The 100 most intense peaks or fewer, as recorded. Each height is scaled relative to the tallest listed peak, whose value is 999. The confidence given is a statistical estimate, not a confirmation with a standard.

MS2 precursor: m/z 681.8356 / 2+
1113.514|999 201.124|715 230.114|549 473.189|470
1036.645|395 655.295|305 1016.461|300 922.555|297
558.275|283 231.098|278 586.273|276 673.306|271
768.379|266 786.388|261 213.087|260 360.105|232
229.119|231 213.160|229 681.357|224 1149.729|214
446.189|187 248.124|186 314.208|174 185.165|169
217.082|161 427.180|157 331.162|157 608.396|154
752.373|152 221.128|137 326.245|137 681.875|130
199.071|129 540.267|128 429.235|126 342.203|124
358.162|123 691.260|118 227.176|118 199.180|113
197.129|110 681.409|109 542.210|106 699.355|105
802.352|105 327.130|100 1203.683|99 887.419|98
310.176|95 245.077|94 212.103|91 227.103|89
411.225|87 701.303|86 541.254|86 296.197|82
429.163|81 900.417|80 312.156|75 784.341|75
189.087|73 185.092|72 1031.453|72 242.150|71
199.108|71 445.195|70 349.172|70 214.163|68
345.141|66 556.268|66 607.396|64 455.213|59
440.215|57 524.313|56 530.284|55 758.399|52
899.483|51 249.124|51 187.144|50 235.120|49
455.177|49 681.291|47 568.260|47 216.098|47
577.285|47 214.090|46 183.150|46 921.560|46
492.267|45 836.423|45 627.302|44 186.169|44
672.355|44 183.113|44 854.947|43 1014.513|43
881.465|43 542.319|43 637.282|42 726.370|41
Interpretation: SLIDEDLLDTQT (0.99)
Mods: none; Formula: C57H95N13O25; Calculated mass: 1361.6562 Da; Error: +0.3 ppm; Explained intensity: 40%; Cleavages seen: 8 of 11; From protein: Nucleoporin NUP49/NSP49 (NUP49, Q02199); Peptide ends: one end was not made by the enzyme; Residues the ladder does not order: S1-L2, L8-D9, Q11-T12
Labelled peaks: b2-H2O = 183.113, b2 = 201.124, y2-H2O = 230.114, y2-NH3 = 231.098, y2 = 248.124, b3-H2O = 296.197, b3 = 314.208, int DTQ-H2O = 327.130, y3-H2O = 331.162, int LID = 342.203, int DTQ = 345.141, y3 = 349.172, int IDE = 358.162, int DED = 360.105, b4-H2O = 411.225, b4 = 429.235, y4-H2O = 446.189, int IDED = 473.189, a5 = 530.284, b5-H2O = 540.267, b5 = 558.275, y5 = 577.285, b6-H2O = 655.295, y6-H2O = 672.355, b6 = 673.306, a7 = 758.399, b7-H2O = 768.379, b7 = 786.388, b8-H2O = 881.465, y9-H2O = 1031.453

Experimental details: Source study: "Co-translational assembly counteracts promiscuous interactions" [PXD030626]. This one is from Saccharomyces cerevisiae. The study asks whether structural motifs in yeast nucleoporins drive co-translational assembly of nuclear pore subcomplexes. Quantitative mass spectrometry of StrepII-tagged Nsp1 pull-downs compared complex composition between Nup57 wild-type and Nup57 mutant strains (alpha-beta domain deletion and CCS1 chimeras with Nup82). The sample: material: affinity pull-down eluate. Enzymatic digestion was performed using trypsin. The mass spectrometer was Orbitrap Fusion Lumos. Fragments with a clear isotope pattern were recalculated as singly charged ions.